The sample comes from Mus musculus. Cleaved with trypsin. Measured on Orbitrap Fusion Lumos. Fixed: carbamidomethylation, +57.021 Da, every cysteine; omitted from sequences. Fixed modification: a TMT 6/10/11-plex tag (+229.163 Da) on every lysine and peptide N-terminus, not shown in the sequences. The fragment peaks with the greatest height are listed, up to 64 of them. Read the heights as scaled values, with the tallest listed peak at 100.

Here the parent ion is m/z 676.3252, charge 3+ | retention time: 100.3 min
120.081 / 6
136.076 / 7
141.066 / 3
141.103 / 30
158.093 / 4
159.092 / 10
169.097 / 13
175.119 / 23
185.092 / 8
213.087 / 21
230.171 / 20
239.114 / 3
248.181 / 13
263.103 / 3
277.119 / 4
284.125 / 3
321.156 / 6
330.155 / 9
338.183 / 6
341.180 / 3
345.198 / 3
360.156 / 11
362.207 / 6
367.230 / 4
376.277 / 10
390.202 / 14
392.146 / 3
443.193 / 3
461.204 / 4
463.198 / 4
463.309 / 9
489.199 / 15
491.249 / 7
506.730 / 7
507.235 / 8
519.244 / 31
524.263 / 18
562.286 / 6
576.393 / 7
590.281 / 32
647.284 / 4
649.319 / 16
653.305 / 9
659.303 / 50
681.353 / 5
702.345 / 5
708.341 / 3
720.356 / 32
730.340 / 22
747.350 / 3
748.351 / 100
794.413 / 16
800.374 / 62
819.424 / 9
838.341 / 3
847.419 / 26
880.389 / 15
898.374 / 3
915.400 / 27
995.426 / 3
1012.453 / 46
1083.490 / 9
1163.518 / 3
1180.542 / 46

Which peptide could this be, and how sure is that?
CEASAVPAPDFEWYR - 99%

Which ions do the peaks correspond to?
120.081,immonium F
136.076,immonium Y
141.103,int(PA-CO)
158.093,y1-NH3
159.092,immonium W
169.097,int(PA)
175.119,y1
185.092,int(PD-CO)
213.087,int(PD)
230.171,tag ion
263.103,int(DF)
277.119,int(FE)
284.125,int(APD)
321.156,y2-NH3
338.183,y2
360.156,int(PDF)
362.207,a1
390.202,b1
392.146,int(DFE)
463.198,int(FEW)
489.199,int(PDFE)
491.249,a2
506.730,y7++
507.235,y3-NH3
519.244,b2
524.263,y3
562.286,a3
590.281,b3
653.305,y4
659.303,b4-H2O
720.356,a5
730.340,b5-H2O
748.351,b5
800.374,y5
819.424,a6
838.341,int(PDFEWY)
847.419,b6
898.374,y6-NH3
915.400,y6
995.426,y7-NH3
1012.453,y7
1083.490,y8
1163.518,y9-NH3
1180.542,y9

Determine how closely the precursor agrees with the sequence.
The calculated m/z equals 676.3225; accordingly, the error equals +4.0 ppm.

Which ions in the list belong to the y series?
y1, y2, y3, y4, y5, y6, y7, y8 and y9.